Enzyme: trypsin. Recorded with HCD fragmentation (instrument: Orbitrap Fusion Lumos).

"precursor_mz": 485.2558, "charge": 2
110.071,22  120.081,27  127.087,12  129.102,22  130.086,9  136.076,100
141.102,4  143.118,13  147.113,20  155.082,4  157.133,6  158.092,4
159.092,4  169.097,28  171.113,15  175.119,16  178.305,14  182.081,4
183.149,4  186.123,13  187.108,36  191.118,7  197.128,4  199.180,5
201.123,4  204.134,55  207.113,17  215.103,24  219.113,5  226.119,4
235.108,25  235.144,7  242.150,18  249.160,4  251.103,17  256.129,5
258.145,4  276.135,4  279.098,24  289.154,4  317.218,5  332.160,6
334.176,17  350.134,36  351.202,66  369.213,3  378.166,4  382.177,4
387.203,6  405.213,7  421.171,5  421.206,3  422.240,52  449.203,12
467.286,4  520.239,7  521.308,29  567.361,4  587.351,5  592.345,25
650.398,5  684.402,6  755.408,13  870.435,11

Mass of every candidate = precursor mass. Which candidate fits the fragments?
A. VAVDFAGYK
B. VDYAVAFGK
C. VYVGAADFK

Candidate B. Matched fragment ions of the b and y series: 3 for A, 11 for B and 2 for C.

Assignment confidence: confident
Assigned peaks: imm(F) 120.081 | y1-18 129.102 | y1-17 130.086 | imm(Y) 136.076 | int(AV-28) 143.118 | y1 147.113 | int(AV) 171.113 | y2-18 186.123 | a2 187.108 | int(AF-28) 191.118 | y2 204.134 | int(YA-28) 207.113 | b2 215.103 | int(AF) 219.113 | int(YA) 235.108 | int(AVA) 242.150 | int(DY-28) 251.103 | int(AFG) 276.135 | int(DY) 279.098 | y3-17 334.176 | int(DYA) 350.134 | y3 351.202 | b3 378.166 | y4-17 405.213 | a4 421.206 | y4 422.240 | b4 449.203 | y5 521.308 | y6 592.345 | y7 755.408 | y8 870.435